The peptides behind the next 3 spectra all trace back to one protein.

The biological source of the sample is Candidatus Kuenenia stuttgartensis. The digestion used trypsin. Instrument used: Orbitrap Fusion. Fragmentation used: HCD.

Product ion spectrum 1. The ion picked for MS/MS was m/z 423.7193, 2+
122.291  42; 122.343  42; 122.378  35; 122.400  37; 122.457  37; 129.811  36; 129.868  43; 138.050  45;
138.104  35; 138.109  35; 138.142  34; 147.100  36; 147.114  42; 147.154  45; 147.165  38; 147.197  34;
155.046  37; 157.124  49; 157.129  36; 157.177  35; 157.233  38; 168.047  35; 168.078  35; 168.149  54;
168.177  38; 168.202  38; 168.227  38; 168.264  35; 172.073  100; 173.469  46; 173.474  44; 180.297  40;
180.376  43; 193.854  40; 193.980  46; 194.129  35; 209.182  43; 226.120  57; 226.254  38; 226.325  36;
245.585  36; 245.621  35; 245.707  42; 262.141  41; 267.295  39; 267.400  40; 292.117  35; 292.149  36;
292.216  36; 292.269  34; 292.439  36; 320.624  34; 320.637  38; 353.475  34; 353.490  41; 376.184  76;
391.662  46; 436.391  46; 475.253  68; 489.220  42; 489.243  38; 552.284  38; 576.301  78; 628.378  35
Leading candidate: GNVTVNDK, 99%
Assignments: 147.114 (y_1) | 155.046 (b_2-17) | 172.073 (b_2) | 262.141 (y_2) | 376.184 (y_3) | 475.253 (y_4) | 576.301 (y_5)

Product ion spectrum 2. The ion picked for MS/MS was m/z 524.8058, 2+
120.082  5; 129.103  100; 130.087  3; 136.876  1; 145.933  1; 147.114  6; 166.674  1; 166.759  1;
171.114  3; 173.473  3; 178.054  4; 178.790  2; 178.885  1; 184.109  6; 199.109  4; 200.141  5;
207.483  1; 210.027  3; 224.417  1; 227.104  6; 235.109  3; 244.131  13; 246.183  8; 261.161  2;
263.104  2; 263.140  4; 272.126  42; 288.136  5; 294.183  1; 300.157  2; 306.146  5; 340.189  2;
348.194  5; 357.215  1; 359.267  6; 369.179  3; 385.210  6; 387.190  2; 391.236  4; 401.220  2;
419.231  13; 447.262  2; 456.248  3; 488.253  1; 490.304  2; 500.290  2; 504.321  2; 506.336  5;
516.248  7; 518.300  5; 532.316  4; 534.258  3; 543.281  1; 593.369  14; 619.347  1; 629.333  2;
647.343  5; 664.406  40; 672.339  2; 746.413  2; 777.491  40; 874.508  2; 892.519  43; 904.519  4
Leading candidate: (+57.02)-VDIASFLVK, 85%
Assignments: 120.082 (Imm-F) | 129.103 (a_1) | 130.087 (y_1-17) | 147.114 (y_1) | 235.109 (internal SF) | 244.131 (a_2) | 246.183 (y_2) | 261.161 (internal FL) | 272.126 (b_2) | 288.136 (internal ASF-18) | 300.157 (internal DIA) | 306.146 (internal ASF) | 348.194 (internal SFL) | 357.215 (a_3) | 359.267 (y_3) | 385.210 (b_3) | 387.190 (internal DIAS) | 419.231 (internal IASF) | 447.262 (internal SFLV) | 456.248 (b_4) | 506.336 (y_4) | 543.281 (b_5) | 593.369 (y_5) | 664.406 (y_6) | 672.339 (b_6-18) | 777.491 (y_7) | 874.508 (y_8-18) | 892.519 (y_8)

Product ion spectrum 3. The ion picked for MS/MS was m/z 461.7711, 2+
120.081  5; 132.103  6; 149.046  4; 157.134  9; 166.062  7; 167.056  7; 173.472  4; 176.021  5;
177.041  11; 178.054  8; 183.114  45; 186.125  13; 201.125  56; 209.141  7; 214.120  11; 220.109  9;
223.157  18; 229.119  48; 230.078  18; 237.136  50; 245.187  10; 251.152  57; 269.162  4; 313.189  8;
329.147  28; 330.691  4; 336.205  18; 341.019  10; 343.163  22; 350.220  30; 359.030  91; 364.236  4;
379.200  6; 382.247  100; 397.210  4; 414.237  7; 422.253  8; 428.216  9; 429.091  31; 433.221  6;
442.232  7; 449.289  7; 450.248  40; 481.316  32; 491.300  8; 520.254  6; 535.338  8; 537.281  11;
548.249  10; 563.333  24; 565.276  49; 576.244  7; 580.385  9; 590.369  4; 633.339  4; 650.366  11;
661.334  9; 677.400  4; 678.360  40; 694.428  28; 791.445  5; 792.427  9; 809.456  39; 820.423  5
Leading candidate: LDNVVHLL, 99%
Assignments: 132.103 (y_1) | 201.125 (a_2) | 229.119 (b_2) | 245.187 (y_2) | 313.189 (internal NVV) | 329.147 (internal DNV) | 336.205 (internal VVH) | 343.163 (b_3) | 350.220 (internal VHL) | 364.236 (y_3-18) | 382.247 (y_3) | 414.237 (a_4) | 428.216 (internal DNVV) | 442.232 (b_4) | 449.289 (internal VVHL) | 450.248 (internal NVVH) | 481.316 (y_4) | 580.385 (y_5) | 650.366 (a_6) | 661.334 (b_6-17) | 677.400 (y_6-17) | 678.360 (b_6) | 694.428 (y_6) | 791.445 (b_7) | 792.427 (y_7-17) | 809.456 (y_7)

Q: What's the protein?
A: Small ribosomal subunit protein uS4 (rpsD, A0A2C9CID0, Kuenenia stuttgartiensis).

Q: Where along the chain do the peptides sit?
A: LDNVVHLL (123-130), GNVTVNDK (146-153), VDIASFLVK (155-163).

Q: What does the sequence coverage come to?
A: Coverage by residue: 25 of 231 (11%).